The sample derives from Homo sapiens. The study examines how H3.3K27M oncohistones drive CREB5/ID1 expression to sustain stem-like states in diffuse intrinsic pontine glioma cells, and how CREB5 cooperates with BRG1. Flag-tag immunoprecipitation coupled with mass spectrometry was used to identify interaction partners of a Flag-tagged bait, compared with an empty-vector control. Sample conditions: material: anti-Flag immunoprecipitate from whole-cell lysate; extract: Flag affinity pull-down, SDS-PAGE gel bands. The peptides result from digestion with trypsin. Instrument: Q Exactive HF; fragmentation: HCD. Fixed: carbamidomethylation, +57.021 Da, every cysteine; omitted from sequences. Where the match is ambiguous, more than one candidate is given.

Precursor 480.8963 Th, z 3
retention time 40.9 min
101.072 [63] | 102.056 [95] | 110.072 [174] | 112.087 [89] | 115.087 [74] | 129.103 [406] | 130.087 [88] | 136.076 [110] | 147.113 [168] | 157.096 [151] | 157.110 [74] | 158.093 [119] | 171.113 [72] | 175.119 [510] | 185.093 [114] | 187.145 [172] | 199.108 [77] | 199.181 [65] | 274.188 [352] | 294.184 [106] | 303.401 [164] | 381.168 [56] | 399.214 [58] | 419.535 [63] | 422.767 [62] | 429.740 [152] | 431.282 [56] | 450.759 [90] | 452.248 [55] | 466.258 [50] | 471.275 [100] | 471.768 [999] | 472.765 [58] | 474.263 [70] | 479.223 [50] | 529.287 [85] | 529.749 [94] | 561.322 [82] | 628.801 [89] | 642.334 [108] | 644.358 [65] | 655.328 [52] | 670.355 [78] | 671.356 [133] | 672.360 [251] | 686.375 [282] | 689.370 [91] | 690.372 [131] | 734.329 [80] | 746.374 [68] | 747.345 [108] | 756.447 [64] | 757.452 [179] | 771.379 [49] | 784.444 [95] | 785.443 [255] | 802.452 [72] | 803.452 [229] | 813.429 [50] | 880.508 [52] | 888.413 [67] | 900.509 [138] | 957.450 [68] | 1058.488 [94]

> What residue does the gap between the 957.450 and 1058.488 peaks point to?
That is a gap of 101.038, so it matches threonine (T) (residue mass 101.048).

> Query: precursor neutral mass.
1439.667 Da, from (m/z − 1.00728) × 3.

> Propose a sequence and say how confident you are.
  PSPTTGEEGSVHSR, confident, 99%

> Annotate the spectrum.
175.119 y1, 110.072 imm. H, 157.096 a2, 158.093 y1-NH3, 185.093 b2, 642.334 y6, 102.056 imm. E, 529.749 y10^2, 1058.488 y10, 628.801 y12^2, 112.087 imm. R-NH3, 157.110 y1-H2O, 957.450 y9, 419.535 y12^3, 399.214 y3, 479.223 y9^2, 771.379 y7